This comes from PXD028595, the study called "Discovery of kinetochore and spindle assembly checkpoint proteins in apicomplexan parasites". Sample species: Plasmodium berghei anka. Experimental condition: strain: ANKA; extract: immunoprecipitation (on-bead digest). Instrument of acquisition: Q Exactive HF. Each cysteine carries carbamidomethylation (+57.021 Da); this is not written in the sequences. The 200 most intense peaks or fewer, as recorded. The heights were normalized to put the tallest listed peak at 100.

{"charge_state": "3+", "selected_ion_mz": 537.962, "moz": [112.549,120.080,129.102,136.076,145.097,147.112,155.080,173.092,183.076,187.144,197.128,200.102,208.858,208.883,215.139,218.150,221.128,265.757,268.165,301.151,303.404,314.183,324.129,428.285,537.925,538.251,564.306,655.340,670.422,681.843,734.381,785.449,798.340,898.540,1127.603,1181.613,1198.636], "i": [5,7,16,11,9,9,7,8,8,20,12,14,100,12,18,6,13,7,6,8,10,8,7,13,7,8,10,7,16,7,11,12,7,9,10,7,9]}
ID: ITAQANN[Deamidated]LN[Deamidated]NKPIAK
Confidence in the match: tentative
Runners-up: ITAQAN[Deamidated]NLN[Deamidated]NKPIAK [tentative]
Observed mass: 1610.864 Da
Matched peaks for the leading candidate:
187.144 → a2
215.139 → b2
129.102 → y1-H2O
670.422 → y6
428.285 → y4
785.449 → y7
197.128 → b2-H2O
1127.603 → y10
564.306 → y10++
147.112 → y1
898.540 → y8
1198.636 → y11
301.151 → internal-TAQ
655.340 → y12-NH3++
1181.613 → y11-NH3
218.150 → y2
268.165 → b3-H2O